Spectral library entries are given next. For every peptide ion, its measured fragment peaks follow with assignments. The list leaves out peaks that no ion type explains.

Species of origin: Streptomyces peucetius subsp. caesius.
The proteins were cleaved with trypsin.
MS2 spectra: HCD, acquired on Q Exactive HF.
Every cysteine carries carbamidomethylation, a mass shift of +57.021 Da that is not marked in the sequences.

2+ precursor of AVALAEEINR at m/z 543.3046
84.045  0.04 [immonium E-H2O], 86.097  0.43 [immonium L/I], 143.118  0.98 [a2], 157.134  0.32 [int(AL-CO)], 171.113  0.94 [b2], 175.119  0.18 [y1], 185.129  0.20 [int(AL)], 200.139  0.04 [int(IN-CO)],
201.088  0.06 [int(AE)], 228.134  0.05 [int(IN)], 242.150  0.64 [b3], 256.166  0.12 [int(ALA)], 272.134  0.04 [y2-NH3], 289.162  0.09 [y2], 327.241  0.04 [a4], 330.131  0.04 [int(AEE)],
355.235  0.09 [b4], 385.217  0.04 [y3-NH3], 402.247  0.14 [y3], 449.243  0.05 [y8-H2O^2+], 531.289  0.20 [y4], 642.324  0.05 [y5-H2O], 660.333  0.37 [y5], 731.369  1.00 [y6],
844.451  0.28 [y7], 915.490  0.50 [y8]
Reliability: firm

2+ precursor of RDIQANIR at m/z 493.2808
84.045  0.10 [immonium Q-NH3], 86.097  0.73 [immonium L/I], 87.056  0.08 [immonium N], 101.071  0.06 [immonium Q], 112.087  0.22 [immonium R-NH3], 157.108  0.11 [y1-H2O], 158.092  0.16 [y1-NH3], 175.119  0.74 [y1],
186.088  0.05 [int(AN)], 200.140  0.08 [int(NI-CO)], 228.134  0.10 [int(NI)], 255.110  0.05 [b2-NH3], 271.176  0.05 [y2-NH3], 272.134  0.19 [b2], 385.220  0.06 [b3], 473.285  0.07 [y4],
484.269  0.06 [precursor-H2O^2+], 484.768  1.00 [precursor-NH3^2+], 513.281  0.13 [b4], 584.315  0.12 [b5], 601.344  0.11 [y5], 681.334  0.10 [b6-NH3], 698.361  0.25 [b6], 714.423  0.23 [y6],
783.448  0.14 [a7], 811.440  0.09 [b7], 829.451  0.17 [y7]
Reliability: firm

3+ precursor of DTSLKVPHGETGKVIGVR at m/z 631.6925
158.092  0.98 [y1-NH3], 175.119  1.00 [y1], 189.087  0.50 [a2], 199.071  0.39 [b2-H2O], 217.081  0.24 [b2], 286.104  0.71 [b3-H2O], 304.115  0.25 [b3], 399.187  0.18 [b4-H2O],
428.287  0.23 [int(SLKV)], 444.294  0.24 [y4], 543.361  0.39 [y5], 576.827  0.75 [y11^2+], 616.346  0.46 [y12-H2O^2+], 625.352  0.69 [y12^2+], 644.361  0.23 [b6], 674.897  0.19 [y13^2+],
728.472  0.29 [y7], 738.932  0.26 [y14^2+], 829.524  0.34 [y8], 958.574  0.23 [y9], 1015.587  0.91 [y10], 1249.698  0.44 [y12]
Reliability: firm

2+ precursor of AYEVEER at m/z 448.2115
72.081  0.08 [immonium V], 84.045  0.03 [immonium E-H2O], 102.055  0.06 [immonium E], 112.087  0.04 [immonium R-NH3], 136.076  1.00 [immonium Y], 158.092  0.07 [y1-NH3], 175.119  0.29 [y1], 207.113  0.98 [a2],
235.108  0.23 [b2], 265.118  0.04 [int(YE-CO)], 287.135  0.05 [y2-NH3], 293.112  0.06 [int(YE)], 304.162  0.25 [y2], 364.148  0.03 [b3], 415.195  0.04 [y3-H2O], 433.202  0.13 [y3],
532.273  0.31 [y4], 643.300  0.07 [y5-H2O], 661.316  0.33 [y5]
Reliability: firm

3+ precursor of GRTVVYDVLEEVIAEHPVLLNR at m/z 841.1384
175.119  0.23 [y1], 424.758  0.09 [y7^2+], 515.329  0.07 [y4], 631.321  0.09 [b11^2+], 711.453  1.00 [y6], 791.404  0.25 [b7], 848.513  0.38 [y7], 890.475  0.27 [b8],
977.559  0.20 [y8], 1003.563  0.16 [b9], 1048.590  0.40 [y9], 1132.595  0.11 [b10], 1161.682  0.23 [y10], 1261.646  0.34 [b11], 1360.713  0.18 [b12], 1673.882  0.20 [b15]
Reliability: good

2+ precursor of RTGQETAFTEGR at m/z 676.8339
112.087  0.16 [immonium R-NH3], 120.081  0.12 [immonium F], 157.109  0.10 [y1-H2O], 158.092  0.24 [y1-NH3], 175.119  0.55 [y1], 215.114  0.08 [y2-NH3], 232.140  0.87 [y2], 572.283  0.10 [b5],
667.831  0.35 [precursor-H2O^2+], 668.318  1.00 [precursor-NH3^2+], 744.365  0.10 [b7], 781.388  0.13 [y7], 891.436  0.11 [b8], 1095.495  0.10 [y10], 1121.527  0.33 [b10], 1178.535  0.18 [b11],
1196.553  0.15 [y11]
Reliability: firm